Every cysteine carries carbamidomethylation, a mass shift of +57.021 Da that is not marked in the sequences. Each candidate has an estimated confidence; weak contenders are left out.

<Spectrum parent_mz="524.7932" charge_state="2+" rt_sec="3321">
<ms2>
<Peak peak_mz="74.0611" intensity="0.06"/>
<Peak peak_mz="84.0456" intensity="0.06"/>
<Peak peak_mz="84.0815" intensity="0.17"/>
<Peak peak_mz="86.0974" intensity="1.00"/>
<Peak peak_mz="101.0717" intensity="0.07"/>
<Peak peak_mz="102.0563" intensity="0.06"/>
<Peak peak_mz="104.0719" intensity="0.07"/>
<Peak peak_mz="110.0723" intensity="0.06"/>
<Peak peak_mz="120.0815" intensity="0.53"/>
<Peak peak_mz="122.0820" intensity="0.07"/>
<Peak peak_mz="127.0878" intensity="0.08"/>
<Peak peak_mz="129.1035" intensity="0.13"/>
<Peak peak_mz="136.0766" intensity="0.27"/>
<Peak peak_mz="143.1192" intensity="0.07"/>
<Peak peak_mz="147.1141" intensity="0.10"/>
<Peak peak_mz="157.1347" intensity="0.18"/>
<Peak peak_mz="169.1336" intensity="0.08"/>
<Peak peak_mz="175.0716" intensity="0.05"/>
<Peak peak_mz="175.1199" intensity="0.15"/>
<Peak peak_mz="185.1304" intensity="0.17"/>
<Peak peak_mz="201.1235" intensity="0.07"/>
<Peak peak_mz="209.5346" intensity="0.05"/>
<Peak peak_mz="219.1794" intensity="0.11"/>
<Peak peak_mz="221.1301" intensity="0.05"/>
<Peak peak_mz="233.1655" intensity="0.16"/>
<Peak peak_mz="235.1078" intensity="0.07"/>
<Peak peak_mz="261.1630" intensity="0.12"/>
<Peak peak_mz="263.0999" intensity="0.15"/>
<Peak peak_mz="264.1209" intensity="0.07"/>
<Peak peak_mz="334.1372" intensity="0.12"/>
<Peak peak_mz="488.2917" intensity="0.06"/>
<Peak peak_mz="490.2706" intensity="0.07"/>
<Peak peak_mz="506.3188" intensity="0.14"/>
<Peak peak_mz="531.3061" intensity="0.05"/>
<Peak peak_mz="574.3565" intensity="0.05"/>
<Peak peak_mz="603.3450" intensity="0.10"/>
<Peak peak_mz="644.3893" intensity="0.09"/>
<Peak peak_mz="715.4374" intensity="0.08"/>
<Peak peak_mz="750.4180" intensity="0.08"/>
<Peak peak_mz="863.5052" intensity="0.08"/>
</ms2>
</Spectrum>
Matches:
* (fo)-AYAALAALEK, 55%
Observed mass: 1047.572 Da
Annotation:
86.10: imm(L/I)
136.08: imm(Y)
84.08: imm(K-NH3)
263.10: b2
334.14: b3
147.11: y1
644.39: y6
715.44: y7
235.11: a2
531.31: y5

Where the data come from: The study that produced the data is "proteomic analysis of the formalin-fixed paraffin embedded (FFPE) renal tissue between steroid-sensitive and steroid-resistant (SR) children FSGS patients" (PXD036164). This one is from Homo sapiens. Proteins were cut into peptides with trypsin. For these measurements the instrument was Q Exactive HF and fragmentation was done by HCD.